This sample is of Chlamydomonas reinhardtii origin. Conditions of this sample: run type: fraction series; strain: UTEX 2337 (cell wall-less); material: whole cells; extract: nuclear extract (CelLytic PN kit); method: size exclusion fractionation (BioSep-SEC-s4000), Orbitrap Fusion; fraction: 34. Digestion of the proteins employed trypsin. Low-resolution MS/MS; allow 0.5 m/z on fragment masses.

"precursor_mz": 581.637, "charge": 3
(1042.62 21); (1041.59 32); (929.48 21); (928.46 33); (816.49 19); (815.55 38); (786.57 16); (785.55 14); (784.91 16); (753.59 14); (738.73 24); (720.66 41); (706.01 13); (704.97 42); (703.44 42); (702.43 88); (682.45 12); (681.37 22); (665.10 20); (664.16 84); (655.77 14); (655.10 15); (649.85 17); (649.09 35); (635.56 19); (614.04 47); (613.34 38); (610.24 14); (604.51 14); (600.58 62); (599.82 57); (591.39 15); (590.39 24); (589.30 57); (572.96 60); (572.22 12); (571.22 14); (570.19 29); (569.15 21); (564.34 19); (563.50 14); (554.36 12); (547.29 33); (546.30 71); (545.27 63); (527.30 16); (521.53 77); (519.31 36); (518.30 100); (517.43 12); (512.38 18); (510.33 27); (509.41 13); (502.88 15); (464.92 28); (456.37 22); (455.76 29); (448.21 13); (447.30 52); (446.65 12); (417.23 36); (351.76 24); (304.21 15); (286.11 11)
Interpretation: SSELGAPQSAIIAANWK
Estimated confidence: 99%
Formula: C77H123N21O25 | Calculated monoisotopic mass: 1741.8999 Da | Explained intensity: 62% | Bond coverage: 10 of 16 | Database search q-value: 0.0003 | Taxon: Chlamydomonas reinhardtii | Precursor neutral mass: 1741.889 Da
Peak identities:
518.30,y4
702.43,y6
664.16,y13^2
521.53,b11^2
545.27,b6
599.82,y11^2
589.30,y5
447.30,y3
703.44,y6 isotope
720.66,y14^2
613.34,b13^2
815.55,y7
519.31,y4 isotope
417.23,b4
649.09,b14^2
928.46,b10
1041.59,b11
455.76,b10-H2O^2
464.92,b10^2
351.76,y6^2
590.39,y5 isotope
1042.62,b11 isotope
929.48,b10 isotope
635.56,y12^2
816.49,y7 isotope
512.38,b11-H2O^2
784.91,y15^2
527.30,b6-H2O
304.21,b3
604.51,b13-H2O^2
448.21,y3 isotope
286.11,b3-H2O